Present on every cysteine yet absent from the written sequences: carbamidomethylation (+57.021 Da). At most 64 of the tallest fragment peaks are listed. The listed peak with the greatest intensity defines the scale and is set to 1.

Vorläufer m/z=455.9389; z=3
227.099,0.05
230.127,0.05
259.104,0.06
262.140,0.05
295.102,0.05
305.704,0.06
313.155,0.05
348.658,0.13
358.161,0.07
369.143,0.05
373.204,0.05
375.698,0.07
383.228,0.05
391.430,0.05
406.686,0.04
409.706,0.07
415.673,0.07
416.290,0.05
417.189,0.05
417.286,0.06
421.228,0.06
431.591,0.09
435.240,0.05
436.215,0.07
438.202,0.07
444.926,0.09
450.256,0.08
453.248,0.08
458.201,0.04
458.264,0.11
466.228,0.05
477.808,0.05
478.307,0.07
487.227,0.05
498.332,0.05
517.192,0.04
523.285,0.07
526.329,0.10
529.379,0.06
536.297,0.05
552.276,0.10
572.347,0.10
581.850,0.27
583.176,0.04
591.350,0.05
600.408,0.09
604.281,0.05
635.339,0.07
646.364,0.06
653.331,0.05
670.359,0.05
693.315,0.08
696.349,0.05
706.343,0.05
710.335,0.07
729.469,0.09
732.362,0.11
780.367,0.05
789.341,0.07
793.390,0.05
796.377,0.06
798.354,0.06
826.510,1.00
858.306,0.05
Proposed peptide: GQEPKPEALLKR [fairly high, 90%]
Modified residues: none | Formula: C60H104N18O18 | Theoretical neutral mass: 1364.7776 Da | Precursor mass error: +12.6 ppm | Bonds covered: 7 of 11 | Order not shown by the fragments: G1-E3, L10-R12
Annotated peaks: {"y3": 416.290, "y4": 529.379, "y5": 600.408, "y6": 729.469, "y7": 826.510, "y8++": 477.808, "y9++": 526.329, "y10-H2O++": 581.850, "y11-NH3++": 646.364, "b10-H2O++": 523.285, "precursor-NH3+++": 450.256}

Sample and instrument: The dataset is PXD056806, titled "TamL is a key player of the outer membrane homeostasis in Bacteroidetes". This one is from Flavobacterium johnsoniae. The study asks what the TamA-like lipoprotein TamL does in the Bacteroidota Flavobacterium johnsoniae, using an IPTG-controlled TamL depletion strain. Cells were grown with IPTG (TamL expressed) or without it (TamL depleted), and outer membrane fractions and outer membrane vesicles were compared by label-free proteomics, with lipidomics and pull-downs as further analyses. The enzyme used for digestion was trypsin. Instrument of acquisition: timsTOF Pro.